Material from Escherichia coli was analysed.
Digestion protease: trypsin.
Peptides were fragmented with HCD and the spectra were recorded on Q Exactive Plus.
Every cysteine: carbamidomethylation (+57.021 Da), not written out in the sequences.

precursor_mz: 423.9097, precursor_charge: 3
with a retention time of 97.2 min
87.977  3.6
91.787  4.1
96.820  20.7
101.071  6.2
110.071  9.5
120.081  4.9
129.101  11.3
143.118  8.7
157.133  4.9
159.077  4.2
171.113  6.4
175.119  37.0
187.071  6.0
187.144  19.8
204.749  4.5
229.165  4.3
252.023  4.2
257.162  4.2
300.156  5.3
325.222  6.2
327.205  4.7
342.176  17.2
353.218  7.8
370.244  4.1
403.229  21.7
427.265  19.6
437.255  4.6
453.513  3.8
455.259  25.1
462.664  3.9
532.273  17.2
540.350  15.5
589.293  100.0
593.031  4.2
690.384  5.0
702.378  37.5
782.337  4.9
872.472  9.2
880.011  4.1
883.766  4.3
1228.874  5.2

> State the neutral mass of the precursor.
A neutral mass of 1268.707 Da follows from (m/z − 1.00728) × 3.

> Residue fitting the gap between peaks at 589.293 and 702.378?
A gap of 113.085 fits leucine or isoleucine (L/I), residue mass 113.084.

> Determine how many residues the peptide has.
13 amino acid residues.

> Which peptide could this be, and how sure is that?
AGGVIGILGELDR
Conf.: 99%
Not ruled out: none close

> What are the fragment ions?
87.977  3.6 ?
91.787  4.1 ?
96.820  20.7 ?
101.071  6.2 a2
110.071  9.5 ?
120.081  4.9 ?
129.101  11.3 ?
143.118  8.7 internal-IG-CO
157.133  4.9 ?
159.077  4.2 internal-GE-CO
171.113  6.4 internal-IG
175.119  37.0 y1
187.071  6.0 internal-GE
187.144  19.8 ?
204.749  4.5 ?
229.165  4.3 ?
252.023  4.2 ?
257.162  4.2 ?
300.156  5.3 internal-LGE
325.222  6.2 ?
327.205  4.7 internal-GGVI
342.176  17.2 ?
353.218  7.8 ?
370.244  4.1 ?
403.229  21.7 y3
427.265  19.6 a6
437.255  4.6 b6-H2O
453.513  3.8 ?
455.259  25.1 b6
462.664  3.9 ?
532.273  17.2 y4
540.350  15.5 ?
589.293  100.0 y5
593.031  4.2 ?
690.384  5.0 ?
702.378  37.5 y6
782.337  4.9 ?
872.472  9.2 ?
880.011  4.1 ?
883.766  4.3 ?
1228.874  5.2 ?

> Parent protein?
Dihydroxy-acid dehydratase (ilvD, Q8XAV1), residues 329 to 341.

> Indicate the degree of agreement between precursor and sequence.
m/z (calc) = 423.9102; error = -1.2 ppm.